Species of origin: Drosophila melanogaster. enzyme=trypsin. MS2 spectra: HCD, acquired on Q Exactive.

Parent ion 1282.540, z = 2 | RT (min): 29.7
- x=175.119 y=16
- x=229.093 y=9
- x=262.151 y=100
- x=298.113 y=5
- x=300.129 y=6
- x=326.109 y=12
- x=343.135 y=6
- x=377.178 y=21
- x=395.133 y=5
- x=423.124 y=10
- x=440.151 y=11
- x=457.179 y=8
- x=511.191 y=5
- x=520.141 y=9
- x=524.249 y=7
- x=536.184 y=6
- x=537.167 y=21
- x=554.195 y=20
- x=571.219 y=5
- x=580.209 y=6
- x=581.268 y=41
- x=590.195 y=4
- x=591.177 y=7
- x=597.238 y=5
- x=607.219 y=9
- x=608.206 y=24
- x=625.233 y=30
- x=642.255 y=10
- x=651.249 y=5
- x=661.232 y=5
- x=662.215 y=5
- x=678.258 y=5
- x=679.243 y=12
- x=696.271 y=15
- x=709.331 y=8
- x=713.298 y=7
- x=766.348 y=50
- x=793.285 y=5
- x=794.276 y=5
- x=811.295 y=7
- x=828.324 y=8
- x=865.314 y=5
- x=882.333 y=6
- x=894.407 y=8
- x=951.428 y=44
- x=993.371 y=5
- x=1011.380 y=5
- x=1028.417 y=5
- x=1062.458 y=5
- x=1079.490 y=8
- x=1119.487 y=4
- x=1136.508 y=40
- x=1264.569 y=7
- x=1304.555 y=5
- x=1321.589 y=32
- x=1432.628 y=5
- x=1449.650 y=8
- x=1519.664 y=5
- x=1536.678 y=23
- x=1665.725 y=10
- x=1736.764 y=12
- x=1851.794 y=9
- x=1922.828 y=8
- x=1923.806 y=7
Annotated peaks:
ion	m/z
y1	175.119
b4	229.093
y2	262.151
NNA internal	300.129
b5-17	326.109
b5	343.135
y3	377.178
b6-17	440.151
b6	457.179
y4	524.249
b7-17	554.195
b7	571.219
y5	581.268
b8-17	625.233
b8	642.255
b9-17	696.271
y6	709.331
b9	713.298
y7	766.348
b10-17	811.295
b10	828.324
b11-17	882.333
y8	894.407
y9	951.428
b12-17	1011.380
y10-17	1062.458
y10	1079.490
y11-17	1119.487
y11	1136.508
y12	1264.569
y13-17	1304.555
y13	1321.589
y14-17	1432.628
y14	1449.650
y15-17	1519.664
y15	1536.678
y16	1665.725
y17	1736.764
y18	1851.794
y19	1922.828
Possible sequences: {"GGGGNNNAADAESQGQGQGQGQGFDSR": "99%"}
Mods: none
Molecular formula: C98H150N38O44
Calculated monoisotopic mass: 2563.0668 Da
Bonds covered: 23 of 26
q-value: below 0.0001
Precursor neutral mass: 2563.065 Da
Order not shown by the fragments: none